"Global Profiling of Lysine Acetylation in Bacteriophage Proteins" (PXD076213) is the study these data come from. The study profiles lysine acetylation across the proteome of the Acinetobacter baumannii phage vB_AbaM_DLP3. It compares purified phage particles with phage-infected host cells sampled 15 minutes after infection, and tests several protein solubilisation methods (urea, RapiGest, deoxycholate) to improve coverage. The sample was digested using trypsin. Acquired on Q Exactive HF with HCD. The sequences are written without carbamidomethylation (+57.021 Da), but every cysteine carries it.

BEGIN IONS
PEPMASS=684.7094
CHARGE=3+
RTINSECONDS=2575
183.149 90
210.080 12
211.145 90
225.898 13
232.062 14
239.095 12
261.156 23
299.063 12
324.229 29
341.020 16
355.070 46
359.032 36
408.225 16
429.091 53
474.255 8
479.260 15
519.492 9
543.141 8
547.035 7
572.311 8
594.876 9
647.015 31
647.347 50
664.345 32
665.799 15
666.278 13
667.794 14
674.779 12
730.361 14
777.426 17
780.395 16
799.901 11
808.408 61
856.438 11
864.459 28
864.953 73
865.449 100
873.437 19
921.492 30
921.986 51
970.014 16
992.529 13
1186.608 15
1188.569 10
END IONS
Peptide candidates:
  IPLLGVCLGHQSIGQAFGGK (99%)
Modifications: only the fixed ones; Molecular formula: C92H150N26O25S; Calculated mass: 2051.0986 Da; Mass error: +3.8 ppm; Explained intensity: 69%; Observed mass: 2051.106 Da
Fragment annotation:
865.449	y17++ isotope
183.149	a2
211.145	b2
864.953	y17++
808.408	y16++
921.986	y18++ isotope
647.347	y19+++ isotope
664.345	y7
647.015	y19+++
921.492	y18++
324.229	b3
864.459	y9
261.156	y3
777.426	y8
408.225	y4
970.014	y19++
1186.608	y12
479.260	y5
730.361	y14++
992.529	y10
856.438	y17-NH3++
799.901	y16-NH3++